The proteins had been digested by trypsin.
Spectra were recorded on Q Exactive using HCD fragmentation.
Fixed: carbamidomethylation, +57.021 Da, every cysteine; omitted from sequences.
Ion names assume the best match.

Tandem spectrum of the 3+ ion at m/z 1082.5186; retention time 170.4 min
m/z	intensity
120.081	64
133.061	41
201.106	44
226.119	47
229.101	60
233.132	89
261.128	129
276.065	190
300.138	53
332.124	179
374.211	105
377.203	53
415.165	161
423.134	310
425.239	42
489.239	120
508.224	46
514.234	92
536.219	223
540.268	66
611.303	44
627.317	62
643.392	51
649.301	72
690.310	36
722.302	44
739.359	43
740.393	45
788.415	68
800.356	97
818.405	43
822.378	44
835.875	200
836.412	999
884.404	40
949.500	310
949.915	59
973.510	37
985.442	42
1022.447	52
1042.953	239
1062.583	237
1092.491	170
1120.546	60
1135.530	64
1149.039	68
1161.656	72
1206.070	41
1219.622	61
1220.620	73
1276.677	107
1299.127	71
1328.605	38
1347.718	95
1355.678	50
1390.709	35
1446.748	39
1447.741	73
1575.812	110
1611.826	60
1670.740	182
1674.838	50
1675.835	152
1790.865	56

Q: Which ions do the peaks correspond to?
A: {"imm. F": 120.081, "internal-PM-CO": 201.106, "internal-GAP": 226.119, "internal-PM": 229.101, "b2": 276.065, "internal-APM": 300.138, "y3": 377.203, "internal-PMAD": 415.165, "b3": 423.134, "a4": 508.224, "internal-PMADV": 514.234, "b4": 536.219, "y4": 540.268, "y5": 611.303, "internal-PMADVI": 627.317, "b5": 649.301, "b12²⁺": 722.302, "y7": 739.359, "y15²⁺": 788.415, "b14²⁺": 800.356, "y8-H2O": 818.405, "b15²⁺": 835.875, "y8": 836.412, "b16²⁺": 884.404, "y9": 949.500, "b17²⁺": 949.915, "b18²⁺": 985.442, "b19²⁺": 1042.953, "y10": 1062.583, "b20²⁺": 1092.491, "b21²⁺": 1149.039, "y11": 1161.656, "y12": 1276.677, "y25²⁺": 1299.127, "y13": 1347.718, "y26²⁺": 1355.678, "y15": 1575.812, "b15": 1670.740}

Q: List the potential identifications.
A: DCFIIYQGHHGDVGAPMADVILPGAAYTEK
Assignment confidence: very high
Likely co-fragmented peptide: M[+15.9949]LLDPMGGIVM[+15.9949]TNDGNAILR, 2+, precursor 1082.04. Ions: b2 261.128, b3 374.211, b4 489.239, y6 643.392, y9 973.510, y10 1120.546, y14 1446.748, y16 1674.838